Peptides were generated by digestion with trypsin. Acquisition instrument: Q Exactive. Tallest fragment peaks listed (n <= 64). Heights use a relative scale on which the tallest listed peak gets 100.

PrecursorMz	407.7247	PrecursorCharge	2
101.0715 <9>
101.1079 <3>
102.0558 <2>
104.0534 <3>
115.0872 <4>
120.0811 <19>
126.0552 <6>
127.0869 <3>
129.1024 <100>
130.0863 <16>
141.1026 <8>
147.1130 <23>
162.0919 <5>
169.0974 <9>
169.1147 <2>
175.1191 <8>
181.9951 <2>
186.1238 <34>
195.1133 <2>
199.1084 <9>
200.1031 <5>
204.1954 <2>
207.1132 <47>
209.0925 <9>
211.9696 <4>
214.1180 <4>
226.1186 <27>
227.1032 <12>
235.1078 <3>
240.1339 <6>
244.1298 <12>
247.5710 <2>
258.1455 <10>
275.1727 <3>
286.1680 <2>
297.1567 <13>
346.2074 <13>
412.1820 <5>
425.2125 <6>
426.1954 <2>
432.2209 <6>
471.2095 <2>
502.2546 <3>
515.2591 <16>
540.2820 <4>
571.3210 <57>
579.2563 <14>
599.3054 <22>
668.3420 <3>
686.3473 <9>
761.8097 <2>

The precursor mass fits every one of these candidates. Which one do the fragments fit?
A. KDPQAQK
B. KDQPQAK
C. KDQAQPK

A, sequence KDPQAQK.

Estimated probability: 98%
Fragment ions: 101.0715 (Imm-Q); 101.1079 (a(1)); 129.1024 (y(1)-H2O); 130.0863 (y(1)-NH3); 147.1130 (y(1)); 226.1186 (b(2)-H2O); 227.1032 (b(2)-NH3); 244.1298 (b(2)); 258.1455 (y(2)-NH3); 275.1727 (y(2)); 286.1680 (y(5)²⁺); 297.1567 (internal-PQA); 346.2074 (y(3)); 412.1820 (internal-DPQA); 425.2125 (internal-PQAQ); 540.2820 (b(5)); 571.3210 (y(5)); 668.3420 (b(6)); 686.3473 (y(6))